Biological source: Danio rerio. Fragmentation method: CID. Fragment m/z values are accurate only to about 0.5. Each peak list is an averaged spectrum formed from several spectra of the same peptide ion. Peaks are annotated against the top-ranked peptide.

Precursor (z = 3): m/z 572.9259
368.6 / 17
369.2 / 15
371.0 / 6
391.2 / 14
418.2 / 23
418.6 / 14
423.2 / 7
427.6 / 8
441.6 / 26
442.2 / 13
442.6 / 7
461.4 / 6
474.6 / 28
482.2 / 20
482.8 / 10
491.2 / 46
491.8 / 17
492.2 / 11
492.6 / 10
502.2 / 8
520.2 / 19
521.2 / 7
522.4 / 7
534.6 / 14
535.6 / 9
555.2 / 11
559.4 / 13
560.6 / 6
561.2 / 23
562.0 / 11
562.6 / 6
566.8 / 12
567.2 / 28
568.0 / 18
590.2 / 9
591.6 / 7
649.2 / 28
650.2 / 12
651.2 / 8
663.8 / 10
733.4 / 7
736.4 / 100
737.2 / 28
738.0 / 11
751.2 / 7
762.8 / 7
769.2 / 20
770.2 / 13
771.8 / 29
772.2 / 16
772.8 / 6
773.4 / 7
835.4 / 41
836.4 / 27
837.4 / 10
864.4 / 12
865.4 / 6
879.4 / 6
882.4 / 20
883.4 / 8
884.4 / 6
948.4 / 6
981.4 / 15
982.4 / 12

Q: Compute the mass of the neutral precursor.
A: 1715.756 Da, obtained as 3 × (m/z − 1.00728).

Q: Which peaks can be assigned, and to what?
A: y6 736.4 | b9^2+ 491.2 | y7 835.4 | y13^2+ 771.8 | prec-H2O^3+ 567.2 | y5 649.2 | y7 M+1 836.4 | b8^2+ 441.6 | y7^2+ 418.2 | a5 or b9-H2O^2+ 482.2 | b8 882.4 | y4 520.2 | y6^2+ 368.6 | b9 981.4 | y3 391.2 | y5 M+1 650.2 | b8-H2O 864.4 | b9 M+1 982.4 | b12^2+ 663.8 | y4-H2O 502.2 | b8 M+1 883.4 | y4 M+1 521.2 | b4 423.2 | y13-H2O^2+ 762.8 | b8-H2O M+1 865.4 | y8 948.4

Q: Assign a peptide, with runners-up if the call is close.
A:
- SSFTSC(+57.02)VLVSEEDEK | 99%

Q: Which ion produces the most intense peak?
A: At m/z 736.4 the ion is y6, which denotes the last 6 residues (SEEDEK), charge 1+.

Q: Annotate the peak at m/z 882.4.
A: The signal at m/z 882.4 is annotated b8: the first 8 residues (SSFTSCVL), charge 1+.

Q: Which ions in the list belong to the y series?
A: y3, y4, y5, y6, y7, y8 and y13.

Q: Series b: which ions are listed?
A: b4, b8, b9 and b12.